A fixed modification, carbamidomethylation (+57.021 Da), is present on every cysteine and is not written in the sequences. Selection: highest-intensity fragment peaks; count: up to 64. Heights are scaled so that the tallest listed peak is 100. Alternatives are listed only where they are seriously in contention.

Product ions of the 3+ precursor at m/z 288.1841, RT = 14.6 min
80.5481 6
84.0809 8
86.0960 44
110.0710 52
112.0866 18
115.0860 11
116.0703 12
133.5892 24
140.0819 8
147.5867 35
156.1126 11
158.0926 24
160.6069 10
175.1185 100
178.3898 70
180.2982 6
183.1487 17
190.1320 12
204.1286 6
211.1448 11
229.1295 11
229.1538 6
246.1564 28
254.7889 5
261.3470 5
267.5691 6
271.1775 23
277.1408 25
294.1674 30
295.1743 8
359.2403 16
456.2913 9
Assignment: HRLPLAR
ID confidence: 0.99
PTMs: none; Elemental formula: C38H67N15O8; Monoisotopic mass: 861.5297 Da; Share of listed intensity explained: 65%; Cleavages seen: 5 of 6; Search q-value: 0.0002; Source protein: Galectin-7 (LGALS7, P47929); Location: 112-118; Neutral mass: 861.530 Da; Residues whose order the peaks leave open: H1-R2
Labelled peaks: 86.0960 immonium L/I, 110.0710 immonium H, 112.0866 immonium R-NH3, 147.5867 b2++, 158.0926 y1-NH3+, 175.1185 y1+, 183.1487 internal LP-CO, 204.1286 b3++, 211.1448 internal LP, 229.1295 y2-NH3+, 246.1564 y2+, 277.1408 b2-NH3+, 294.1674 b2+, 359.2403 y3+, 456.2913 y4+

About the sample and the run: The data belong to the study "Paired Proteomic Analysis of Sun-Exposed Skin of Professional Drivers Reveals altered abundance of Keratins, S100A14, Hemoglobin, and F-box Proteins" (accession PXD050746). The sample under study is from Homo sapiens. Sample conditions: material: facial skin (microdermabrasion sample). Proteins were digested with trypsin. Recorded with HCD fragmentation (instrument: Orbitrap Fusion Lumos).